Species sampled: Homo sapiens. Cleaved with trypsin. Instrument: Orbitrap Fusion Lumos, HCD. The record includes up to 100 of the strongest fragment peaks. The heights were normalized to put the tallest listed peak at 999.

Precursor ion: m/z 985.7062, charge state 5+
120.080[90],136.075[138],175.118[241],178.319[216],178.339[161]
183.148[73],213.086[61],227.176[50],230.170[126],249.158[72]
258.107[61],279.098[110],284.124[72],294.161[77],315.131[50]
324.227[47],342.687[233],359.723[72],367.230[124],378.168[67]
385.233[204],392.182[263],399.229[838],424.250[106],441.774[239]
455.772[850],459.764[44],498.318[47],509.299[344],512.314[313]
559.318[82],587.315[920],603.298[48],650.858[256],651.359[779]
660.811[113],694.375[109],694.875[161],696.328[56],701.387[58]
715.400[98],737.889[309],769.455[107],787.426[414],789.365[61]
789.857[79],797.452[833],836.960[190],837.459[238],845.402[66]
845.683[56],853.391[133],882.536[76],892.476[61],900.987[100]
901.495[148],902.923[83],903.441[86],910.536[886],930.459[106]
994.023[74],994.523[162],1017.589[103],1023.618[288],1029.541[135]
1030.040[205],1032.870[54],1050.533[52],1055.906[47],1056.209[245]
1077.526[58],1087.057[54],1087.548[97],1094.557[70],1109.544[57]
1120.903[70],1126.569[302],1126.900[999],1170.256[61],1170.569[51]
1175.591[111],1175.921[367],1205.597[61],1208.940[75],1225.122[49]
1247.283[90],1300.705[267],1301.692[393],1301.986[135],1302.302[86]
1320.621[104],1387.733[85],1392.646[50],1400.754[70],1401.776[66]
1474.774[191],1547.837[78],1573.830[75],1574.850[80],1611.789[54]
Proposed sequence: (tmt)-HGYPLIIYDVFPDAC(cam)K(tmt)EFQDAGEQVVSSPADVAEK(tmt)ADR
Reliability: confident, 99%
Mods: a TMT 6/10/11-plex tag on the N-terminus, carbamidomethylation on C15, a TMT 6/10/11-plex tag on K16 and a TMT 6/10/11-plex tag on K35 | Chemical formula: C212[13C]12H342N51[15N]3O68S | Backbone bonds with an ion: 23 of 37 | Protein's organism: Homo sapiens | Observed mass: 4923.495 Da | Order not shown by the fragments: Y8-D9, P12-Q19, G22-E23, P29-D31, A33-E34, K35-D37
Annotated peaks:
* 175.12 = y1
* 359.72 = y4^2
* 459.76 = y6^2
* 1017.59 = y7
* 509.30 = y7^2
* 1300.71 = y10
* 650.86 = y10^2
* 1387.73 = y11
* 694.38 = y11^2
* 1474.77 = y12
* 737.89 = y12^2
* 1573.83 = y13
* 787.43 = y13^2
* 836.96 = y14^2
* 900.99 = y15^2
* 994.02 = y17^2
* 1029.54 = y18^2
* 1087.06 = y19^2
* 1126.57 = y27^3
* 1175.59 = y28^3
* 367.23 = b1
* 424.25 = b2
* 587.32 = b3
* 294.16 = b3^2
* 342.69 = b4^2
* 797.45 = b5
* 399.23 = b5^2
* 910.54 = b6
* 455.77 = b6^2
* 1023.62 = b7
* 512.31 = b7^2
* 651.36 = b9^2
* 1547.84 = b11
* 1208.94 = b28^3
* 901.50 = y6-NH3
* 892.48 = y15-NH3^2
* 559.32 = a3
* 769.46 = a5
* 882.54 = a6
* 213.09 = int PD
* 227.18 = int LI
* 258.11 = int EQ
* 279.10 = int YD
* 284.12 = int PDA
* 315.13 = int QDA
* 324.23 = int PLI
* 378.17 = int YDV
* 392.18 = int IYD
* 715.40 = int PLIIYD
* 930.46 = int PDAC(cam)K(tmt)E
* 120.08 = immonium F
* 136.08 = immonium Y
* 230.17 = intact tag
* 694.88 = y11^2 iso1
* 837.46 = y14^2 iso1
* 994.52 = y17^2 iso1
* 1030.04 = y18^2 iso1
* 1126.90 = y27^3 iso1
* 1175.92 = y28^3 iso1